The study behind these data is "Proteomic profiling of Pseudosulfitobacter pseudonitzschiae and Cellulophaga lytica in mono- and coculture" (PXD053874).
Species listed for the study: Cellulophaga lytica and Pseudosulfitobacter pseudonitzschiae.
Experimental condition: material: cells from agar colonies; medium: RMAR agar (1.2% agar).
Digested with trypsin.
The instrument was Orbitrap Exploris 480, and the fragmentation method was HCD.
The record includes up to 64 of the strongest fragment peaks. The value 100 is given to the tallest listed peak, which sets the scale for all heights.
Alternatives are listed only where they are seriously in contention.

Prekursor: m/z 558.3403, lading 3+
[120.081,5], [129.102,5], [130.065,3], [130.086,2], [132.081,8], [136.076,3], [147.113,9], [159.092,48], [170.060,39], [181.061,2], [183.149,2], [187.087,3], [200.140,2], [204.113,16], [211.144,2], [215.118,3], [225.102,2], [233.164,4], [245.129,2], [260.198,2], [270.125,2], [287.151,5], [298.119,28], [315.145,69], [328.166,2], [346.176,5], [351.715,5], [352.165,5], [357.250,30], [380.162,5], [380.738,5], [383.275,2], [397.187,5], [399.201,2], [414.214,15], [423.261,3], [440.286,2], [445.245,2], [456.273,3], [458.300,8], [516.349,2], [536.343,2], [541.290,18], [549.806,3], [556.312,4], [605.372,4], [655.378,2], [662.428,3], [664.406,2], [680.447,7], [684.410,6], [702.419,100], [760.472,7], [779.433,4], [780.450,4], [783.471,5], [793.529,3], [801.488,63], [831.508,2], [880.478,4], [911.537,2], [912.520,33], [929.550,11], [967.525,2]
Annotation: [(147.113, "y1"), (260.198, "y2"), (423.261, "y3"), (536.343, "y4"), (664.406, "y5"), (779.433, "y6"), (880.478, "y7"), (780.450, "y13²⁺"), (383.275, "b3"), (680.447, "b6"), (793.529, "b7"), (129.102, "y1-H2O"), (130.086, "y1-NH3"), (662.428, "b6-H2O"), (136.076, "imm(Y)")]
Best candidate: ILRLPSLTDQIYIK [90%]
Modified residues: none
Calculated monoisotopic mass: 1671.9923 Da
Explained intensity: 8%
Bond coverage: 10 of 13
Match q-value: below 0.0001
Protein: Nucleotide modification associated domain-containing protein (Celly_2321, F0RGF0)
Species: Cellulophaga lytica
Stretches of unproven order: L2-R3, L4-S6